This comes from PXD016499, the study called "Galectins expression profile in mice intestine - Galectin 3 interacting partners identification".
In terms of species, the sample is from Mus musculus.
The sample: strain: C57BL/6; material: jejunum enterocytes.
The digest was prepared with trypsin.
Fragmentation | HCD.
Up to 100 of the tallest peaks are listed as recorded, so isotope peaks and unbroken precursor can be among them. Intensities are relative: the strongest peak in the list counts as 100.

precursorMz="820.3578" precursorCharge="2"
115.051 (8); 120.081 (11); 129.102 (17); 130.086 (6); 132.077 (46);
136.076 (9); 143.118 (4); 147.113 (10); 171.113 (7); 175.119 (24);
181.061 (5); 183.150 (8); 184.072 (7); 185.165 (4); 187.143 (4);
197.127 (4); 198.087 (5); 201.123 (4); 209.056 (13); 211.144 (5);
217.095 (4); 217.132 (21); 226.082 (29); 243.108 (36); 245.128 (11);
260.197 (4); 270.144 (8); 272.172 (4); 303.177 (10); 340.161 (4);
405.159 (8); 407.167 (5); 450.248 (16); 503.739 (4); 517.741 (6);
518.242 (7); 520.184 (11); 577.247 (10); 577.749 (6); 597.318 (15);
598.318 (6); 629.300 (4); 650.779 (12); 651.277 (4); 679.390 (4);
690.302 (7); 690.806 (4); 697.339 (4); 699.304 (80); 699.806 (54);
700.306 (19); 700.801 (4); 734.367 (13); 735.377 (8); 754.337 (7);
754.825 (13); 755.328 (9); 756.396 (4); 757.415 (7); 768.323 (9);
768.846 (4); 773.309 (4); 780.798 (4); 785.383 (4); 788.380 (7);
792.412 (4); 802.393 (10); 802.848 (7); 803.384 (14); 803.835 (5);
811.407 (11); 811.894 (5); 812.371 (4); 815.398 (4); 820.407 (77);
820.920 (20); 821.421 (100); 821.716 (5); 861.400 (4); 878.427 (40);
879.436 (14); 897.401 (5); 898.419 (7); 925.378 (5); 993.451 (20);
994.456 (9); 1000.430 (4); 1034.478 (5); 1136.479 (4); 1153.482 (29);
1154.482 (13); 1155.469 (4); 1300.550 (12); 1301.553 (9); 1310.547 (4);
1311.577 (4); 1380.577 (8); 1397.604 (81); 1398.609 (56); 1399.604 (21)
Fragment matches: y1+ 175.119, y2+ 303.177, y3+ 450.248, y4+ 597.318, y5+ 734.367, y7+ 878.427, y8+ 993.451, y9+ 1153.482, y9++ 577.247, y10+ 1300.550, y10++ 650.779, y11+ 1397.604, y11++ 699.304, b2+ 243.108, b3+ 340.161, y7-NH3+ 861.400, y11-NH3+ 1380.577, y11-H2O++ 690.302, y12-NH3++ 754.825, b2-NH3+ 226.082, int PF-CO 217.132, int PF 245.128, int PFC[Carbamidomethyl] 405.159, int PFC[Carbamidomethyl]D 520.184, imm. F 120.081, y9++ iso1 577.749, y4+ iso1 598.318, y10++ iso1 651.277, y11-H2O++ iso1 690.806, y11++ iso1 699.806, y11++ iso2 700.306, y5+ iso1 735.377, y12-NH3++ iso1 755.328, y7+ iso1 879.436, y8+ iso1 994.456, y9+ iso1 1154.482, y10+ iso1 1301.553, y11+ iso1 1398.609, y11+ iso2 1399.604
Putative peptide: NQPFC[Carbamidomethyl]DGSHFFQR
Chance of being right: 99%
Modifications: carbamidomethylation on C5
Elemental formula: C72H98N22O21S
Monoisotopic mass: 1638.6998 Da
Matched intensity: 57%
Protein's organism: Mus musculus
Precursor neutral mass: 1638.701 Da
Residues the ladder does not order: N1-Q2, G7-S8